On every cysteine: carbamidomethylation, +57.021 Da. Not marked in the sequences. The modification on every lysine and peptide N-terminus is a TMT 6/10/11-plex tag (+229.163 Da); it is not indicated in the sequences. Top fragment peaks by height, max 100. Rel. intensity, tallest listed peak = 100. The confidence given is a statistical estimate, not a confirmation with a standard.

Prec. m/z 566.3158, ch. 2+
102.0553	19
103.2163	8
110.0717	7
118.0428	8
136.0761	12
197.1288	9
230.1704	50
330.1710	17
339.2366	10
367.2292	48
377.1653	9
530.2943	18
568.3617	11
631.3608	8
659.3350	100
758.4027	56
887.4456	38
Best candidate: HYEVEIL (95%)
Elemental formula: C50[13C]4H83N10[15N]O15
Intensity explained: 84%
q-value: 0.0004
From protein: Very-long-chain enoyl-CoA reductase (TECR, Q9NZ01)
Residues: 3-9
Observed mass: 1130.617 Da
Peptide ends: one end was not made by the enzyme
Stretches of unproven order: none
Annotated peaks: 102.0553 is imm. E, 110.0717 is imm. H, 136.0761 is imm. Y, 230.1704 is cleaved tag, 339.2366 is a1, 367.2292 is b1, 530.2943 is b2, 659.3350 is b3, 758.4027 is b4, 887.4456 is b5

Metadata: The material is from Homo sapiens. Conditions of this sample: material: lysate mix of HEK293, K-562, HepG2 cells and placenta; method: kinobeads pull-down, TMT labelled. Proteins were digested with trypsin.